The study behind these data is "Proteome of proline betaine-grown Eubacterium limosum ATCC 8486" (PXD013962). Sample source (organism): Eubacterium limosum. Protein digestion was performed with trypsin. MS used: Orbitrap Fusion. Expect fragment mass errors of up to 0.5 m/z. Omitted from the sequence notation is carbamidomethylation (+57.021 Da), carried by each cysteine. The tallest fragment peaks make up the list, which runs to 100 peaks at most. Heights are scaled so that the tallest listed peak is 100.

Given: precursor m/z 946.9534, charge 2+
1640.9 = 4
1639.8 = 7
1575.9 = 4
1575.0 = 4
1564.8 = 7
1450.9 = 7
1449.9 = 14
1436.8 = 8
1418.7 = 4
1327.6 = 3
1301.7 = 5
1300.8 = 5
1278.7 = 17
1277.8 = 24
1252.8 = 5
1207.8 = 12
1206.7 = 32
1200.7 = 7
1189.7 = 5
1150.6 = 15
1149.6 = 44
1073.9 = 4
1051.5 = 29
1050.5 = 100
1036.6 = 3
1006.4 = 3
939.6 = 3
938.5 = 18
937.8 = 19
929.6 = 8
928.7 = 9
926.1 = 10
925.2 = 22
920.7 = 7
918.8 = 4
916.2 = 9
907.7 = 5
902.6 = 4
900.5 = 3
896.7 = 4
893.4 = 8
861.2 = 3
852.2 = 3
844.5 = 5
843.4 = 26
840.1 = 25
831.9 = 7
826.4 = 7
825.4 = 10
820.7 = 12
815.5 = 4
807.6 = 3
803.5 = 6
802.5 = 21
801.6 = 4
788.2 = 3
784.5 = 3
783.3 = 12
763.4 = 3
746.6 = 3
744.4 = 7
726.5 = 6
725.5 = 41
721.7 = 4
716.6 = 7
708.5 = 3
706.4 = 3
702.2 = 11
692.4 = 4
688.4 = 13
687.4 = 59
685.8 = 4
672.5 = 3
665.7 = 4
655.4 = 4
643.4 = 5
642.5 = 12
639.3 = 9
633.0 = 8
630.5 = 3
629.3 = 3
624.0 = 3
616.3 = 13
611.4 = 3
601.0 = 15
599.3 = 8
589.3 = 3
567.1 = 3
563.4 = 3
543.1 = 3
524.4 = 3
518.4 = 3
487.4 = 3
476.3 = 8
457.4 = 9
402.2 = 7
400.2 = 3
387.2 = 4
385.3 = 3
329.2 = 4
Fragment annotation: 457.4 y4, 599.3 b6-NH3, 616.3 b6, 639.3 y11²⁺, 687.4 y6, 688.4 y6+i, 725.5 y13²⁺, 744.4 b7, 783.3 y14²⁺ or b14²⁺, 802.5 y7, 803.5 y7+i, 815.5 a8, 825.4 b8-H2O, 840.1 y15²⁺, 843.4 b8, 844.5 b8+i, 937.8 parent-H2O²⁺, 1050.5 y9, 1051.5 y9+i, 1149.6 y10, 1150.6 y10+i, 1189.7 b11-NH3, 1206.7 b11, 1207.8 b11+i, 1277.8 y11, 1278.7 y11+i, 1418.7 b13-H2O, 1436.8 b13, 1449.9 y13, 1450.9 y13+i
Putative peptide: TLNDGDKVTFDTEQGPR - secure, 99%
PTMs: none
Molecular formula: C79H125N23O31
Monoisotopic mass: 1891.8912 Da
Mass error: +0.6 ppm
Matched intensity: 61%
Backbone bonds with an ion: 8 of 16
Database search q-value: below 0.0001
Organism: Eubacterium limosum
Observed mass: 1891.892 Da
Residues whose order the peaks leave open: T1-L2, N3-D4, G5-D6, T9-F10, T12-E13, Q14-R17